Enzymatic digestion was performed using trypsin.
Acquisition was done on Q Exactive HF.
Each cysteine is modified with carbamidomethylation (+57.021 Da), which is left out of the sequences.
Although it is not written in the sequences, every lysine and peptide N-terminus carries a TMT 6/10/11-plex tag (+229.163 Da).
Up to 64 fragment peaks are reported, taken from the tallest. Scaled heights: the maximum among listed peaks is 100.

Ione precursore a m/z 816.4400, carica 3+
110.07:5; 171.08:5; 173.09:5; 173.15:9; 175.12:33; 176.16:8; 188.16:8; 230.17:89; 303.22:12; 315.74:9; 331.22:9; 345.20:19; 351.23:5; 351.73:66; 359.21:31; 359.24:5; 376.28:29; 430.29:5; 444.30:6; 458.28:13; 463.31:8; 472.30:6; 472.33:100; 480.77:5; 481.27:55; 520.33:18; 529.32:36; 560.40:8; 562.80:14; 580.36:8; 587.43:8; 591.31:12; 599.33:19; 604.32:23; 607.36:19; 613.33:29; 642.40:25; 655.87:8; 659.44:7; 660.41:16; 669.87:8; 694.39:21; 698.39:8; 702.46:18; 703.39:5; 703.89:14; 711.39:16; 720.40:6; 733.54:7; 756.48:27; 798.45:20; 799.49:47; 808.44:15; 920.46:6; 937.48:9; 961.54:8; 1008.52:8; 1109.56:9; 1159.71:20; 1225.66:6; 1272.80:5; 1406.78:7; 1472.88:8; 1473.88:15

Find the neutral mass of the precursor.
2446.298 Da, i.e. (m/z − 1.00728) × 3.

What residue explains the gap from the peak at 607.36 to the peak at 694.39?
Gap 87.03: serine (S), residue mass 87.03.

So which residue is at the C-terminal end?
K, that is, lysine.

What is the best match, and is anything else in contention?
KDSGDYTITAENSSGSK
Estimated probability: 99%

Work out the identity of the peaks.
cleaved tag (230.17), b2^2 (351.73), y1 (376.28), y2 (463.31), b5^2 (481.27), y3 (520.33), b6^2 (562.80), b1 (587.43), b7-H2O^2 (604.32), y4 (607.36), b7^2 (613.33), b8^2 (669.87), y5 (694.39), b2 (702.46), b9-H2O^2 (711.39), b9^2 (720.40), y6 (808.44), y7-NH3 (920.46), y7 (937.48), b5 (961.54), y8 (1008.52), y9 (1109.56), b7 (1225.66)